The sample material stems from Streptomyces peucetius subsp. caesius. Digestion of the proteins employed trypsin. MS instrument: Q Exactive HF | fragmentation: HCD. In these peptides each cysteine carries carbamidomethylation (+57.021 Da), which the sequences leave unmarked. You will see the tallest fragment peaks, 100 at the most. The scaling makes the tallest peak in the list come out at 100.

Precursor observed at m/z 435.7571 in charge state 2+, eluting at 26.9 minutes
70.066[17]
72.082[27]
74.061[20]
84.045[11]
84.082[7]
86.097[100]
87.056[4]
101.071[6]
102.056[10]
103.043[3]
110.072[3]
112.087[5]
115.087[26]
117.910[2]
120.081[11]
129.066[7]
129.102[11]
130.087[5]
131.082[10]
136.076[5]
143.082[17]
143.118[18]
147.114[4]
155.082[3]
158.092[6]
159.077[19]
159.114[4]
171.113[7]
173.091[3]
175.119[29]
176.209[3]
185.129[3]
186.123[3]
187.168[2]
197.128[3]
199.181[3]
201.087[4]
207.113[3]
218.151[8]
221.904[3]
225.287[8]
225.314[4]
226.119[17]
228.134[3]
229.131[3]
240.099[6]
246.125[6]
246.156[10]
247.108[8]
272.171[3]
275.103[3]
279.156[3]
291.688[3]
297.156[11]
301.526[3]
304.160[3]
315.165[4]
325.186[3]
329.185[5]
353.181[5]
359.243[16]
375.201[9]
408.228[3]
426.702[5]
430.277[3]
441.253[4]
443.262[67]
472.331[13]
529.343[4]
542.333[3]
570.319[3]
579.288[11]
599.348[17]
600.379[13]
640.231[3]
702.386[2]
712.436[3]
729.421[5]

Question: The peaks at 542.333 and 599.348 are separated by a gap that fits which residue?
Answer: With a residue mass of 57.021, glycine (G) matches the gap of 57.015.

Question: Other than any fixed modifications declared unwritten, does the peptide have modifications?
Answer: No, none to report.

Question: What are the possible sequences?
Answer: TGLGVPQAK
Est. probability: 99%

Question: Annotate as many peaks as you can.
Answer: imm(P) = 70.066 | imm(V) = 72.082 | a1 = 74.061 | imm(Q-NH3) = 84.045 | imm(K-NH3) = 84.082 | imm(L/I) = 86.097 | imm(Q) = 101.071 | y1-H2O = 129.102 | y1-NH3 = 130.087 | a2 = 131.082 | int GL-CO = 143.118 | y1 = 147.114 | b2 = 159.077 | int GL = 171.113 | int VP = 197.128 | y2 = 218.151 | int PQ = 226.119 | int GLG = 228.134 | int PQA = 297.156 | int VPQ = 325.186 | b4 = 329.185 | y4 = 443.262 | y5 = 542.333 | y6 = 599.348 | y7 = 712.436

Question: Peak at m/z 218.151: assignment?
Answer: At m/z 218.151: y2, corresponding to the last 2 residues (AK), charge 1+.

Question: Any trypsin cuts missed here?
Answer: None were missed.

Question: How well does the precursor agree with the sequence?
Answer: Error in ppm: +3.0 (calculated m/z 435.7558).

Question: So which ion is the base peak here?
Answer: At m/z 86.097: imm(L/I), corresponding to the immonium ion of leucine or isoleucine.